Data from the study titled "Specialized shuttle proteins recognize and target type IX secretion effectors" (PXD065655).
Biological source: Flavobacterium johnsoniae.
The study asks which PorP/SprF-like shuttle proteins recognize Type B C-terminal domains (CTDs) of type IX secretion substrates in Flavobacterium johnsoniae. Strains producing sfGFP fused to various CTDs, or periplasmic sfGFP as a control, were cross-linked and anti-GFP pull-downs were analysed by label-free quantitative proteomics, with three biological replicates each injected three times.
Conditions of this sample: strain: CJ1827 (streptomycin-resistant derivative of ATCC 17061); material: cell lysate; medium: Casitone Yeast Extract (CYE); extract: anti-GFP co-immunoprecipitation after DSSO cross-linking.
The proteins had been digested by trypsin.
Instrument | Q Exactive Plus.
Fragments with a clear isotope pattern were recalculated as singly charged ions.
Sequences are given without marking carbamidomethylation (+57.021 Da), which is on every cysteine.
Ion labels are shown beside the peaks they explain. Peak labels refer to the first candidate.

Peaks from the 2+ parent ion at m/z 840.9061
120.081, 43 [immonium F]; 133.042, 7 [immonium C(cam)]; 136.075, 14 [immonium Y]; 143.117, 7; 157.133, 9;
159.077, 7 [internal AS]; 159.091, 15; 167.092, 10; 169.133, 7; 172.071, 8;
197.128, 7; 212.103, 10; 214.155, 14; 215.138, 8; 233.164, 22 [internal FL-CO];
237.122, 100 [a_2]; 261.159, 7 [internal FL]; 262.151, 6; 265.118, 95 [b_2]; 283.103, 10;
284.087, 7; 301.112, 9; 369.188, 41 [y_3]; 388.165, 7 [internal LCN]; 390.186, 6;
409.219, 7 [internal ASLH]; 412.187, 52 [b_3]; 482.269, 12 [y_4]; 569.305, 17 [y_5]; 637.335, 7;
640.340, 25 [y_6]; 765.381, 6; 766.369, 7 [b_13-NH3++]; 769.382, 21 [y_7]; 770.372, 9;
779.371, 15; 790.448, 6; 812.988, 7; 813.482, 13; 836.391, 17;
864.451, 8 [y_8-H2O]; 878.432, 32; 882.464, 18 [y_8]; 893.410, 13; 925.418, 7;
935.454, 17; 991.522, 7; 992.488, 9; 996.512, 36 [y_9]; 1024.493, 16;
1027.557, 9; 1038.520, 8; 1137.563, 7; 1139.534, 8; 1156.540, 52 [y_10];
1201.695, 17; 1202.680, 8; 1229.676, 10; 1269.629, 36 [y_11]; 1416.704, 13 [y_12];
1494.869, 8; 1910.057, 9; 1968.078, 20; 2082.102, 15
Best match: TYFLCNLEASLHVN [99%]
Formula: C75H113N19O23S
Precursor mass error: -0.1 ppm
Matched intensity: 60%
Bond coverage: 10 of 13
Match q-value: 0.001
From protein: PKD domain containing protein (Fjoh_1123, A5FKW5)
Residues: 872-885
Protein's organism: Flavobacterium johnsoniae
Peptide ends: one end was not made by the enzyme
Order taken from the database: T1-Y2, H12-N14